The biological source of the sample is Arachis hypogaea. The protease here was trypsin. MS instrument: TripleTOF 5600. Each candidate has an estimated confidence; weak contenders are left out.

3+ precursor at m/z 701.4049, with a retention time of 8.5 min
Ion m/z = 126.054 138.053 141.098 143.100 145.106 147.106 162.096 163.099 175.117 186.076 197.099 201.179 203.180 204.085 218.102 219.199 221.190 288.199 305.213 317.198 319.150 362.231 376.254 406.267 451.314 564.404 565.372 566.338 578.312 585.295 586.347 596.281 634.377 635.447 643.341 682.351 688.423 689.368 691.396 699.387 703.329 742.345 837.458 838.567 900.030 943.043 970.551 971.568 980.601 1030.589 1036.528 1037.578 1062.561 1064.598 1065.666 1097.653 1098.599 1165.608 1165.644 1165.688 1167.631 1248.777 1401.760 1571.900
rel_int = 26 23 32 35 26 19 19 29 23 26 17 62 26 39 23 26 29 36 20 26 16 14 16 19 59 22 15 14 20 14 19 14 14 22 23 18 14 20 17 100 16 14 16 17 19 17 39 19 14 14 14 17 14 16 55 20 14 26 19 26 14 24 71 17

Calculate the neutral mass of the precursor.
2101.193 Da, where the mass equals 3 times (m/z − 1.00728).

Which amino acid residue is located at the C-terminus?
R, arginine.

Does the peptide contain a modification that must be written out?
Yes, the peptide is modified: an iTRAQ 8-plex tag on the N-terminus and an iTRAQ 8-plex tag on K2.

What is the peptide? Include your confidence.
(itraq8)-TK(itraq8)VELSHPNAELR
Match confidence: 98%
Also possible: none found

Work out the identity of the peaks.
* 175.117 = y1+
* 288.199 = y2+
* 305.213 = tag ion
* 406.267 = b1+
* 585.295 = y5-NH3+
* 682.351 = y6-NH3+
* 699.387 = y6+
* 838.567 = b2+
* 1165.608 = y10+
* 1248.777 = b6-H2O+

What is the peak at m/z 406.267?
Assignment for m/z 406.267: b1+, i.e. the first residue (T), charge 1+.